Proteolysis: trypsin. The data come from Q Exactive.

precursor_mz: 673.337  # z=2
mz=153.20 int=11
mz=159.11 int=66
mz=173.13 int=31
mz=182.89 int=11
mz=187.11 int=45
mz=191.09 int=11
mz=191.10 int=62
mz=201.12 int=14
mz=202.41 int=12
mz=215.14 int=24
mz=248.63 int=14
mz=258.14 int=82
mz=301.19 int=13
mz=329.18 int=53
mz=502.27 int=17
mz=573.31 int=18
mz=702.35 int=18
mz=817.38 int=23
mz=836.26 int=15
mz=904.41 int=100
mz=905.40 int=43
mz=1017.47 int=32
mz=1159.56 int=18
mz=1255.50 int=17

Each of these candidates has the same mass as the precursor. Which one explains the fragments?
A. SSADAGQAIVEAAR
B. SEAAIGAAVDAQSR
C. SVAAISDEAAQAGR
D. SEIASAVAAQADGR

C, i.e. SVAAISDEAAQAGR. How many b and y ions does each candidate match? 0 for A, 0 for B, 9 for C and 0 for D.

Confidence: 99%
Fragment assignments:
159.11,a2
173.13,int(IS-CO)
187.11,b2
201.12,int(IS)
258.14,b3
329.18,b4
502.27,y5
573.31,y6
702.35,y7
817.38,y8
904.41,y9
1159.56,y12